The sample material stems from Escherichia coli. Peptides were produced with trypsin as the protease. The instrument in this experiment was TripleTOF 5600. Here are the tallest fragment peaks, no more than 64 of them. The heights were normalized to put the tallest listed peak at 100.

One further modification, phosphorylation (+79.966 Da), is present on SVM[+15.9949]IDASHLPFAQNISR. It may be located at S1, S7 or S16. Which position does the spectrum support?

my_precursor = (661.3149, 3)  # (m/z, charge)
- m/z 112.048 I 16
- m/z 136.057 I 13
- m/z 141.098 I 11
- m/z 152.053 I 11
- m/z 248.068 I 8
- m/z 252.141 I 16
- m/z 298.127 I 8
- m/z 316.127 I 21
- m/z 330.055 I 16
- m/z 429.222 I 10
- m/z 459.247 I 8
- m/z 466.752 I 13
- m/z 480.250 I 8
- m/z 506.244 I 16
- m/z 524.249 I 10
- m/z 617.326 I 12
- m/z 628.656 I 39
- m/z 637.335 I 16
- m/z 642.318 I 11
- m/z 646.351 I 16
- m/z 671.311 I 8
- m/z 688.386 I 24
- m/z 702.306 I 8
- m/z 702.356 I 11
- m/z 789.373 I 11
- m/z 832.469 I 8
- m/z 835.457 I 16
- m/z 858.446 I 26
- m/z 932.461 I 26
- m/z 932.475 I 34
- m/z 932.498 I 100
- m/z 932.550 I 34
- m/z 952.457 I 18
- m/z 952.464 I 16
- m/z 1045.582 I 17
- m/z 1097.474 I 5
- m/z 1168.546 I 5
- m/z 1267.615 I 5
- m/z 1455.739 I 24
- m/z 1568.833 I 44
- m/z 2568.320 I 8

Take y15^2 at 858.446, y13 at 1455.739 and y14 at 1568.833: this evidence fits S1 and not S7. On the basis of y15^2 at 858.446, y8 at 932.498 and y14 at 1568.833, the site that fits is S1, not S16. Site: S1. Peptide: S[+79.9663]VM[+15.9949]IDASHLPFAQNISR.

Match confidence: almost certain, 99%
Peak assignments: {"617.33": "y5", "688.39": "y6", "835.46": "y7", "932.50": "y8", "466.75": "y8^2", "1045.58": "y9", "1455.74": "y13", "1568.83": "y14", "858.45": "y15^2", "316.13": "b3-H3PO4", "429.22": "b4-H3PO4", "702.31": "b7-H3PO4", "952.46": "b9-H3PO4", "1267.62": "b12-H3PO4", "628.66": "precursor-H3PO4^3"}